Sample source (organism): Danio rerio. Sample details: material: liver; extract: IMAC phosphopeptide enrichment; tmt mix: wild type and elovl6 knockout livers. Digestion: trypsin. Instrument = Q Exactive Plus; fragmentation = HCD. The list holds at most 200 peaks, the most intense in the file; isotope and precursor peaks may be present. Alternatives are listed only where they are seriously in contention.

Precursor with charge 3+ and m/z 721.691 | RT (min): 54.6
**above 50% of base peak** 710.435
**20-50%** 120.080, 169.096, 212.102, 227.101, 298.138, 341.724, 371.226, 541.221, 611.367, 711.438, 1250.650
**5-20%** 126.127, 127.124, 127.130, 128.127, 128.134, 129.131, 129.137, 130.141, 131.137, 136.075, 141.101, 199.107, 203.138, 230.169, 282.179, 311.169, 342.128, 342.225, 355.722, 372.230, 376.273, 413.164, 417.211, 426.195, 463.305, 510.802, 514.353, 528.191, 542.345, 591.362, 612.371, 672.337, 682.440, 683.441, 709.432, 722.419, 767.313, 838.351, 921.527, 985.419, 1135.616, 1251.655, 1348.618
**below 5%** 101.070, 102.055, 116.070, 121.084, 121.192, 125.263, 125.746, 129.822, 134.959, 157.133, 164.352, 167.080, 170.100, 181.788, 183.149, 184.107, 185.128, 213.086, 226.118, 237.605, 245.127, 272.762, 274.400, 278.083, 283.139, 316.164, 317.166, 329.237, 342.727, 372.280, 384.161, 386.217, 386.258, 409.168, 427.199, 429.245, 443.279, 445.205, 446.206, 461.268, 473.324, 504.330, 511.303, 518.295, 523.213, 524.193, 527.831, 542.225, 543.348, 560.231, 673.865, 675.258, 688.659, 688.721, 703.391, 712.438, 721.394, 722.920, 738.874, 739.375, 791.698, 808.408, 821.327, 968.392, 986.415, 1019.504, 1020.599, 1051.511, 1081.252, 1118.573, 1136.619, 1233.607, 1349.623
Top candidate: (tmt)-VGGVS(ph)VPNVDDPEAFPALA
Confidence: confident, 99%
Alternative assignments: none
Monoisotopic mass: 2162.0500 Da; Intensity explained: 59%; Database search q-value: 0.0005; Protein: SERPINE1 mRNA-binding protein 1 isoform X1 (serbp1a, F1Q5Q3); Location: 374-392; Taxon: Danio rerio; Neutral mass: 2162.051 Da
Labelled peaks: 710.435 [b6-98] | 120.080 [F immonium] | 611.367 [b5-98] | 711.438 [b6-98 13C] | 298.138 [int(PEA)] | 371.226 [y4] | 541.221 [int(PNVDD)] | 1250.650 [b11-98] | 203.138 [y2] | 542.345 [b4] | 282.179 [int(PAL)] | 230.169 [cleaved tag] | 1251.655 [b11-98 13C] | 612.371 [b5-98 13C] | 131.137 [tag reporter] | 311.169 [int(VPN)] | 128.127 [tag reporter] | 921.527 [b8-98] | 426.195 [int(PNVD)] | 128.134 [tag reporter] | 1135.616 [b10-98] | 127.130 [tag reporter] | 1348.618 [b11] | 129.131 [tag reporter] | 130.141 [tag reporter] | 129.137 [tag reporter] | 127.124 [tag reporter] | 342.128 [int(DPE)] | 413.164 [int(DPEA)] | 372.230 [y4 13C] | 126.127 [tag reporter] | 514.353 [a4] | 1020.599 [b9-98] | 542.225 [int(PNVDD) 13C] | 1349.623 [b11 13C] | 1118.573 [b9] | 808.408 [b6] | 102.055 [E immonium] | 1233.607 [b10] | 445.205 [int(PEAF)] | 712.438 [b6-98 13C2] | 121.084 [F immonium 13C] | 316.164 [int(AFP)] | 443.279 [b3] | 386.258 [b2] | 518.295 [y5] | 543.348 [b4 13C] | 1019.504 [b8] | 429.245 [int(FPAL)] | 1136.619 [b10-98 13C] | 329.237 [b1] | 185.128 [y2-18] | 427.199 [int(PNVD) 13C] | 446.206 [int(PEAF) 13C]